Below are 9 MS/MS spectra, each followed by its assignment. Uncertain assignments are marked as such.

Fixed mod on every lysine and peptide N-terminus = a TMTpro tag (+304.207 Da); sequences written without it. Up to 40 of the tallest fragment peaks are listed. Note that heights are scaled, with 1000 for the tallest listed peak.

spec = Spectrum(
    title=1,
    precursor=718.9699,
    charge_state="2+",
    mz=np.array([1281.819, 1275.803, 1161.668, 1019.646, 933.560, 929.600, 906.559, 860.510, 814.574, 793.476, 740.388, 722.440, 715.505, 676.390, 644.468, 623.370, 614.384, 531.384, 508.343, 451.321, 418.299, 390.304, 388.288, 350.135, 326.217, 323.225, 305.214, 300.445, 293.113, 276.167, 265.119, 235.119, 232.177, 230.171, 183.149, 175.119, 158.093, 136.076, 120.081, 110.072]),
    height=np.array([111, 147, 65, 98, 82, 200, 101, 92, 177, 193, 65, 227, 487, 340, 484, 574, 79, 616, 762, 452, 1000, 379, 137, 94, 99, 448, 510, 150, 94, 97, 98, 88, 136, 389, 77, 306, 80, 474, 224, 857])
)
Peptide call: LLLAPSSK - more likely than not, 80%; anything else - less likely, 20%
Peak labels:
m/z 305.214: intact tag
m/z 390.304: a1
m/z 418.299: b1
m/z 451.321: y1
m/z 531.384: b2
m/z 644.468: b3
m/z 715.505: b4
m/z 722.440: y4
m/z 793.476: y5
m/z 906.559: y6
m/z 1019.646: y7

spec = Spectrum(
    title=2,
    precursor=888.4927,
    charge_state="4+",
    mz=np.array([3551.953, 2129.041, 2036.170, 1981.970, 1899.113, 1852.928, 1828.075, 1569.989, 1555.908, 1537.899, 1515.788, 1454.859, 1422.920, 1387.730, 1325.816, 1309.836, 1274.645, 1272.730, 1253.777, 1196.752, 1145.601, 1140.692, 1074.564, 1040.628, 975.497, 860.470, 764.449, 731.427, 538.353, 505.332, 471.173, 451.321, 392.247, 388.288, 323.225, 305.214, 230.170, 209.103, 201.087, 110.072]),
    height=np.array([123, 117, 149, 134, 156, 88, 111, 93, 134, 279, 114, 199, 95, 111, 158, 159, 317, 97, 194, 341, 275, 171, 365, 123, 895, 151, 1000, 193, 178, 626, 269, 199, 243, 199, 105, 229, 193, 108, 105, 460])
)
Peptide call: SLPEEDVAEIQHAEEFLIKPESK - almost certain, 99%
Modified residues: only the fixed ones
Backbone bonds with an ion: 20 of 22
Protein: H/ACA ribonucleoprotein complex subunit DKC1 (DKC1, O60832)
Species: Homo sapiens
Peak labels:
m/z 110.072: H immonium
m/z 201.087: internal AE
m/z 209.103: internal HA
m/z 305.214: intact tag
m/z 392.247: b1
m/z 451.321: y1
m/z 471.173: internal PEED
m/z 505.332: b2
m/z 538.353: y2
m/z 731.427: b4
m/z 764.449: y4
m/z 860.470: b5
m/z 975.497: b6
m/z 1074.564: b7
m/z 1145.601: b8
m/z 1196.752: y5
m/z 1274.645: b9
m/z 1309.836: y6
m/z 1387.730: b10
m/z 1422.920: y7
m/z 1515.788: b11
m/z 1569.989: y8
m/z 1828.075: y10
m/z 1852.928: b14
m/z 1899.113: y11
m/z 1981.970: b15
m/z 2036.170: y12
m/z 2129.041: b16

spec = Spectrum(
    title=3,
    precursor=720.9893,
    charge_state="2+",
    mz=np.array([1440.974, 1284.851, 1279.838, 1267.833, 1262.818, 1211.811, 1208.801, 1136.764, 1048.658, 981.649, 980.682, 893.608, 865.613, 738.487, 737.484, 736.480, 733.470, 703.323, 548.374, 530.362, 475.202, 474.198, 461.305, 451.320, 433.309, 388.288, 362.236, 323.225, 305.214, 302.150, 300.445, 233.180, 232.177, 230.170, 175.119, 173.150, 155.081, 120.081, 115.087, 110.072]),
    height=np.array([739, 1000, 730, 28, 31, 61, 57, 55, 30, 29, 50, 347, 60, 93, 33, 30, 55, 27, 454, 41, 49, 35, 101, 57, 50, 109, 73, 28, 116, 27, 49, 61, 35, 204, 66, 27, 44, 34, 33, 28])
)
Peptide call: unassigned

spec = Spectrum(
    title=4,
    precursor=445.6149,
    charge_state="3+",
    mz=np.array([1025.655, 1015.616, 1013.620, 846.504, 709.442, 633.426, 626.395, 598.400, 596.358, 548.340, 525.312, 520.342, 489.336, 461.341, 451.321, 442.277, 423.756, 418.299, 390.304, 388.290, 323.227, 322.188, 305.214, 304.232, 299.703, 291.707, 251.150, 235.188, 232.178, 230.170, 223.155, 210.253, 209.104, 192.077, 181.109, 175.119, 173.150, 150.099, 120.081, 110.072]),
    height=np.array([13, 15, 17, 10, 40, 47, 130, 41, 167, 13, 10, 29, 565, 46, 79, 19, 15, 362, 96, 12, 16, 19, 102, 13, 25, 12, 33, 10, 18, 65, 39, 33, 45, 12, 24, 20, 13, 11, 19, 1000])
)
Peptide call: unknown

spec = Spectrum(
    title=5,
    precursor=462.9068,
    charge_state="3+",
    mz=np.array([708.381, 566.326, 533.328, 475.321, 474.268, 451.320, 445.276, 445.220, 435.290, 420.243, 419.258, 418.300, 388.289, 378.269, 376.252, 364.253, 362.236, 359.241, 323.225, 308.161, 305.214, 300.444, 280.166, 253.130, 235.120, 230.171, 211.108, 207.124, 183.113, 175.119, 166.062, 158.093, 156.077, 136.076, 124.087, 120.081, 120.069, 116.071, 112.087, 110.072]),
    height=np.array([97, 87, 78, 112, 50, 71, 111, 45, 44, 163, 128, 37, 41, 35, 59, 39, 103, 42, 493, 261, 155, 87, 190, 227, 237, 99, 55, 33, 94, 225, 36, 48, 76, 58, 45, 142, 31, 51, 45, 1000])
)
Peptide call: no peptide assigned

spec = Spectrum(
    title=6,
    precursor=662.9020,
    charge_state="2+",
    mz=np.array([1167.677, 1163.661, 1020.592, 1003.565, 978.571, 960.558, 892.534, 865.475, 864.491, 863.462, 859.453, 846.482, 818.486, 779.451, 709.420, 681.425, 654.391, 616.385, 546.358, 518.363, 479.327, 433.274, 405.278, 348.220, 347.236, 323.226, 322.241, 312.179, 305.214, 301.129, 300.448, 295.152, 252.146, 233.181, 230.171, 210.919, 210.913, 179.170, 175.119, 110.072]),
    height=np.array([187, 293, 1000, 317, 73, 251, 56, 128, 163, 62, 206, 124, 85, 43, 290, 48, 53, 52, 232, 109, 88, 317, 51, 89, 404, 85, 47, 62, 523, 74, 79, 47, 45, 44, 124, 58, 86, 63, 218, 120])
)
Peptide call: no peptide assigned

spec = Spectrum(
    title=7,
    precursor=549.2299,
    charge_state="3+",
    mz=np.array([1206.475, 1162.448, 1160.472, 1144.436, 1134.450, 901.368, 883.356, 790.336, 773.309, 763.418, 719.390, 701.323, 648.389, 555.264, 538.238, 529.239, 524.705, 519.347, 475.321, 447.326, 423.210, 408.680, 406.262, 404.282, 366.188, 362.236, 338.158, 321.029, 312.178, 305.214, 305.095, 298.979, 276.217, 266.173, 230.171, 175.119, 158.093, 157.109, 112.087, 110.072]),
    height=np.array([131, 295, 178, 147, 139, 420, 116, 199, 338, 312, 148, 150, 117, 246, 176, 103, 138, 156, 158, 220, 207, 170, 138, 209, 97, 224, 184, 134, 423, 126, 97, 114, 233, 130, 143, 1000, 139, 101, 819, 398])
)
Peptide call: none found

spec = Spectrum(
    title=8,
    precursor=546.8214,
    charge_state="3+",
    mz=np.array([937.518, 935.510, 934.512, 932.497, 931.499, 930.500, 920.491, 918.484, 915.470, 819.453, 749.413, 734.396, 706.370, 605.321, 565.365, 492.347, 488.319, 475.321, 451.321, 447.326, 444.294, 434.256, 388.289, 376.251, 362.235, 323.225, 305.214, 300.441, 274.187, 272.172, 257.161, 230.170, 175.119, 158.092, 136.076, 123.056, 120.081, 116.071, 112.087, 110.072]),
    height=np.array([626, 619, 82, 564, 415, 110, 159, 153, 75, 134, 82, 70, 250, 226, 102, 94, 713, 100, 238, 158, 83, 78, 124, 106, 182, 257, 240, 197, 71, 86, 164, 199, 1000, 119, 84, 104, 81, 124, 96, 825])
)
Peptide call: unidentified

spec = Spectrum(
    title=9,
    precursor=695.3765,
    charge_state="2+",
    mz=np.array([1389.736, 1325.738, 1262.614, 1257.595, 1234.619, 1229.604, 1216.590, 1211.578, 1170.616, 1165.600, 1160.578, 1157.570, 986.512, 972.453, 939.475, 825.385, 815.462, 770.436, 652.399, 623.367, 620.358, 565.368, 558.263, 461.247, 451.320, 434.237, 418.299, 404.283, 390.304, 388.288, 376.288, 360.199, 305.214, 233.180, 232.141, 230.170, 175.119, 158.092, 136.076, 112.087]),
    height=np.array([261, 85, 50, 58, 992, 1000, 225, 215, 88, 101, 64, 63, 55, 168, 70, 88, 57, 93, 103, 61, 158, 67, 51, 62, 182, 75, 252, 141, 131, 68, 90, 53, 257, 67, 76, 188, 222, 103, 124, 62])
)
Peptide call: not identified

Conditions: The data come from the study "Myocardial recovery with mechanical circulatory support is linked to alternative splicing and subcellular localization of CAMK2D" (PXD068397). The sample comes from Homo sapiens. The protease here was trypsin. Data acquired on Q Exactive HF-X. The peak lists were processed by MaxQuant, which moves fragments of known charge to their 1+ m/z.